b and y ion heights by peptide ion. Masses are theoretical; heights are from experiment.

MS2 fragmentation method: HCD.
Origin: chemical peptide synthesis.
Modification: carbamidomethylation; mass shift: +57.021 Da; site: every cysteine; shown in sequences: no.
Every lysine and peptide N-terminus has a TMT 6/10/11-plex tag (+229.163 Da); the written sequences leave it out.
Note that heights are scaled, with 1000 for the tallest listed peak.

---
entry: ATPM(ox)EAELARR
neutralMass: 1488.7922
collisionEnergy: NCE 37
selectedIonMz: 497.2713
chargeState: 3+
mz_values: [175.119, 201.632, 258.174, 301.207, 322.696, 331.220, 358.214, 402.255, 422.735, 515.341, 595.303, 644.384, 646.343, 715.421, 775.386, 844.464, 975.465]
intensity_values: [520, 30, 270, 180, 50, 20, 360, 1000, 80, 110, 10, 100, 70, 80, 40, 30, 10]
ann: ["y1", "y3++", "y4++", "b1", "y5++", "y2", "y6++", "b2", "y7++", "y4", "y10++", "y5", "b4", "y6", "b5", "y7", "b7"]

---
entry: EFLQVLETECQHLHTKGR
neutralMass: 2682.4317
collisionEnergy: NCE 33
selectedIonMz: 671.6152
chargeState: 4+
mz_values: [175.119, 232.140, 345.727, 359.213, 414.256, 455.917, 470.798, 506.281, 532.614, 539.328, 575.628, 589.398, 603.357, 619.365, 683.372, 690.446, 747.424, 747.893, 798.417, 827.505, 846.492, 862.939, 919.481, 940.589, 959.576, 969.015, 1077.648, 1088.619]
intensity_values: [80, 40, 30, 130, 70, 30, 70, 510, 50, 150, 40, 20, 50, 620, 280, 80, 1000, 180, 510, 150, 480, 550, 420, 90, 70, 130, 50, 40]
ann: ["y1", "y2", "y4++", "b1", "y5++", "y9+++", "y6++", "b2", "y11+++", "y7++", "y12+++", "y3", "y8++", "b3", "y9++", "y4", "b4", "y10++", "y11++", "y5", "b5", "y12++", "y13++", "y6", "b6", "y14++", "y7", "b7"]

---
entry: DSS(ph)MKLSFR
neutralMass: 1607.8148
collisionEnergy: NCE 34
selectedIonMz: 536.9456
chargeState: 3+
mz_values: [175.119, 322.187, 345.197, 409.219, 432.229, 440.284, 505.805, 522.303, 544.267, 600.809, 644.325, 717.859]
intensity_values: [1000, 170, 490, 290, 70, 150, 910, 190, 290, 180, 40, 70]
ann: ["y1", "y2", "b1", "y3", "b2", "y5++", "y6++", "y4", "b5++", "b6++", "b7++", "b8++"]

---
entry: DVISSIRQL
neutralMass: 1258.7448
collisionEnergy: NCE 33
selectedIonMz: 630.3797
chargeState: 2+
mz_values: [132.102, 260.160, 345.197, 416.262, 444.266, 500.803, 529.346, 557.350, 564.832, 616.378, 644.382, 703.410, 731.414, 816.494, 844.498, 915.562]
intensity_values: [29, 100, 571, 157, 314, 1000, 57, 300, 271, 100, 157, 186, 243, 157, 114, 214]
ann: ["y1", "y2", "b1", "y3", "b2", "b7++", "y4", "b3", "b8++", "y5", "b4", "y6", "b5", "y7", "b6", "y8"]

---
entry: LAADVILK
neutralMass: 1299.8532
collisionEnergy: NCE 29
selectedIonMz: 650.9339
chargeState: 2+
mz_values: [343.254, 376.276, 414.291, 485.328, 489.360, 600.355, 602.444, 699.424, 701.512, 812.508, 816.539, 887.576, 925.592, 958.613]
intensity_values: [620, 530, 350, 300, 410, 1000, 440, 460, 830, 410, 270, 380, 330, 630]
ann: ["b1", "y1", "b2", "b3", "y2", "b4", "y3", "b5", "y4", "b6", "y5", "y6", "b7", "y7"]

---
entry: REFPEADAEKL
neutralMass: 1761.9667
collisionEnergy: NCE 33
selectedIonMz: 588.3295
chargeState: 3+
mz_values: [132.102, 193.639, 258.161, 331.695, 380.221, 444.742, 480.261, 489.360, 515.314, 537.775, 551.303, 573.293, 618.402, 637.814, 662.382, 689.440, 875.504, 888.478, 959.515, 1004.546, 1074.542, 1101.599, 1248.667]
intensity_values: [80, 20, 120, 100, 50, 360, 130, 270, 50, 1000, 90, 140, 220, 160, 40, 380, 140, 50, 30, 30, 30, 30, 30]
ann: ["y1", "b1++", "b2++", "b3++", "b4++", "b5++", "b6++", "y2", "b2", "b7++", "y8++", "b8++", "y3", "b9++", "b3", "y4", "y6", "b5", "b6", "y7", "b7", "y8", "y9"]

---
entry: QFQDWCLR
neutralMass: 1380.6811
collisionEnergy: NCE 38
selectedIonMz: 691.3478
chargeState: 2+
mz_values: [175.119, 288.203, 358.229, 448.234, 505.297, 633.356, 634.313, 748.383, 877.398, 934.462, 1024.467, 1094.493]
intensity_values: [450, 90, 430, 80, 180, 140, 1000, 850, 60, 120, 150, 50]
ann: ["y1", "y2", "b1", "y3", "b2", "b3", "y4", "b4", "y6", "b5", "y7", "b6"]

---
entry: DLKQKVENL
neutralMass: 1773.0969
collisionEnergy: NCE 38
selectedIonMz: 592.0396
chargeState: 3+
mz_values: [132.102, 246.145, 345.197, 408.273, 472.302, 650.931, 658.919, 700.466, 715.461, 764.987, 815.539, 822.008, 831.514, 943.598, 959.572]
intensity_values: [67, 93, 1000, 227, 187, 200, 267, 93, 587, 120, 40, 53, 133, 27, 93]
ann: ["y1", "y2", "b1", "b3++", "b4++", "b5++", "y7++", "b6++", "y8++", "b7++", "b3", "b8++", "y5", "b4", "y6"]